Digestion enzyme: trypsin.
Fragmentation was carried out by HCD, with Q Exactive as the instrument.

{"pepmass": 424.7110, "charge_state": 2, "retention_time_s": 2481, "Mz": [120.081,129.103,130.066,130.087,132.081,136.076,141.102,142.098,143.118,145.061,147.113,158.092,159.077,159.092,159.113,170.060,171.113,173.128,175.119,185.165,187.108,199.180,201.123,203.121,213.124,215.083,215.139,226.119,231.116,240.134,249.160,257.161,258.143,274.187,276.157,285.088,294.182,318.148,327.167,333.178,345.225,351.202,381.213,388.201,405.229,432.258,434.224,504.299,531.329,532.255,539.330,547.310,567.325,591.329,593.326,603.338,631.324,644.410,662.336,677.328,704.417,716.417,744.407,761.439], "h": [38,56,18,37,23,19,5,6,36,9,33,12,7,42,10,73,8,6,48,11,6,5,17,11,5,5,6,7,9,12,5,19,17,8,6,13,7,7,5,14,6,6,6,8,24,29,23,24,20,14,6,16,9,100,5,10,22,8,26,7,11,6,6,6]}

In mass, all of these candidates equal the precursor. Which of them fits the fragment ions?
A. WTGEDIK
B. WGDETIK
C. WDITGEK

It's C: WDITGEK. Matching the b and y ions to the spectrum gives 2 for A, 2 for B and 6 for C.

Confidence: 99%
Ions assigned: 129.103 -> y(1)-H2O, 159.092 -> Imm-W, 130.087 -> y(1)-NH3, 147.113 -> y(1), 662.336 -> y(6), 434.224 -> y(4), 258.143 -> y(2)-H2O, 547.310 -> y(5), 333.178 -> y(3), 276.157 -> y(2)